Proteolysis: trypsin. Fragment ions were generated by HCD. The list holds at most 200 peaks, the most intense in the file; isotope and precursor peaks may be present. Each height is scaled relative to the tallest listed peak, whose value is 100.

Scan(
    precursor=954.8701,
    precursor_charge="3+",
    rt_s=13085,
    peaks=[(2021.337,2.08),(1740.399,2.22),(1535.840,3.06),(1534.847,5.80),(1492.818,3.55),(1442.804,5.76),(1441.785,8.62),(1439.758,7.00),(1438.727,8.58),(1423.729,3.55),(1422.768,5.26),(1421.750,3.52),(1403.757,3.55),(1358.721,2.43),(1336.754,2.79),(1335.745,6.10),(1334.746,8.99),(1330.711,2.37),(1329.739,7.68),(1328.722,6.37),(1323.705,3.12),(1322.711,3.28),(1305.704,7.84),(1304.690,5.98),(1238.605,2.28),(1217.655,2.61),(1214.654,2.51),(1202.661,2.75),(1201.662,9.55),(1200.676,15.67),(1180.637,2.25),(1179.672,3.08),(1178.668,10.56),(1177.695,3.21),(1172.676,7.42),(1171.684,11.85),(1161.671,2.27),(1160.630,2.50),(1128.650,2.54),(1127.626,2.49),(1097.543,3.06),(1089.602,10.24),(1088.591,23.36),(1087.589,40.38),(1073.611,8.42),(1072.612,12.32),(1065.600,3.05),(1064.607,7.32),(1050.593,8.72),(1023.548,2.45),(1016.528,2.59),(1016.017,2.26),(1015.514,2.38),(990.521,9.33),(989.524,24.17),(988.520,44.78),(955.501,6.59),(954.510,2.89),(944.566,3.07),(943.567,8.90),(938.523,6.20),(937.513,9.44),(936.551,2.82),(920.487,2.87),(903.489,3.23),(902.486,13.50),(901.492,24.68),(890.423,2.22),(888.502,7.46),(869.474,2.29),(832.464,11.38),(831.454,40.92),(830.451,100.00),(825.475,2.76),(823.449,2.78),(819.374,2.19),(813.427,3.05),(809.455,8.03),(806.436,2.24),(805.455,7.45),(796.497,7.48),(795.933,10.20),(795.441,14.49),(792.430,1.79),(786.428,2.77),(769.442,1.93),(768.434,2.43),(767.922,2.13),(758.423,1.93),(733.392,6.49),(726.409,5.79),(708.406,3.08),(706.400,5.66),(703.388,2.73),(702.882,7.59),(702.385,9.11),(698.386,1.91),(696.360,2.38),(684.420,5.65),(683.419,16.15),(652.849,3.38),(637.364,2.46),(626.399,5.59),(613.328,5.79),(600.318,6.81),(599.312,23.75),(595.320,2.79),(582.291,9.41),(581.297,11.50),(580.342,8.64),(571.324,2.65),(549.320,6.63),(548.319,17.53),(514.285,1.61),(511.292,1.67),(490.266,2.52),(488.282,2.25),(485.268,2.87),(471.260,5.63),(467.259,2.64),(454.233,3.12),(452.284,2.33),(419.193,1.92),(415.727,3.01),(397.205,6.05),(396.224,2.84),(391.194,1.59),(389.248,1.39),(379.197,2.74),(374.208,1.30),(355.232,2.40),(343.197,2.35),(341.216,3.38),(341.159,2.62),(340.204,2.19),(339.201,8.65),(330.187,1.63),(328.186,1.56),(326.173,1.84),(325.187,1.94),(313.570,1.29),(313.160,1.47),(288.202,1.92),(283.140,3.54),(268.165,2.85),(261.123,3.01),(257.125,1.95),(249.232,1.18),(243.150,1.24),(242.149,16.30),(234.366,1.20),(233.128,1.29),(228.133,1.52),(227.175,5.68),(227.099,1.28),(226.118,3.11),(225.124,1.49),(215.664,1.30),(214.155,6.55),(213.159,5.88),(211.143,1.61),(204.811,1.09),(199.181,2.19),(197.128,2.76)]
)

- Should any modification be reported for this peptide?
  No, none to report.

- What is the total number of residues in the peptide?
  A total of 27 residues.

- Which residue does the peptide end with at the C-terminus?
  The residue is arginine (R).

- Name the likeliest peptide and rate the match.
  - QLTAGQPLQLQGSVLQIVSAPGQPYLR 99%

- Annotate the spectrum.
  211.143 int. PL
213.159 int. VL
214.155 a2
225.124 b2-NH3
226.118 int. QP
233.128 int. PY-CO
242.149 b2
243.150 b2 13C
257.125 int. AGQ
261.123 int. PY
283.140 int. GQP
288.202 y2
325.187 b3-H2O
326.173 b3-NH3
339.201 int. QPL
340.204 int. QPL 13C
341.216 int. VLQ
343.197 b3
355.232 int. LQL
374.208 int. PYL
396.224 b4-H2O
397.205 b4-NH3
415.727 y7²⁺
452.284 int. PLQL
454.233 b5-NH3
467.259 int. QPLQ
471.260 b5
548.319 y4
549.320 y4 13C
580.342 int. PLQLQ
581.297 b6-H2O
582.291 b6-NH3
599.312 b6
600.318 b6 13C
637.364 int. PLQLQG
696.360 b7
733.392 y6
792.430 b8-NH3
805.455 y15-H2O²⁺
809.455 b8
813.427 y7-NH3
830.451 y7
831.454 y7 13C
832.464 y7 13C2
901.492 y8
920.487 b9-NH3
937.513 b9
938.523 b9 13C
988.520 y9
989.524 y9 13C
990.521 y9 13C2
1050.593 b10
1087.589 y10
1088.591 y10 13C
1089.602 y10 13C2
1160.630 b11-H2O
1178.668 b11
1179.672 b11 13C
1200.676 y11
1217.655 b12-H2O
1304.690 b13-H2O
1305.704 b13-NH3
1322.711 b13
1323.705 b13 13C
1328.722 y12
1403.757 b14-H2O
1421.750 b14
1534.847 b15
1535.840 b15 13C

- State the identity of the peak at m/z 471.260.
  Ion b5 is the peak at m/z 471.260: the first 5 residues (QLTAG), charge 1+.

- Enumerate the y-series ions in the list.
  y2, y4, y6, y7, y8, y9, y10, y11 and y12.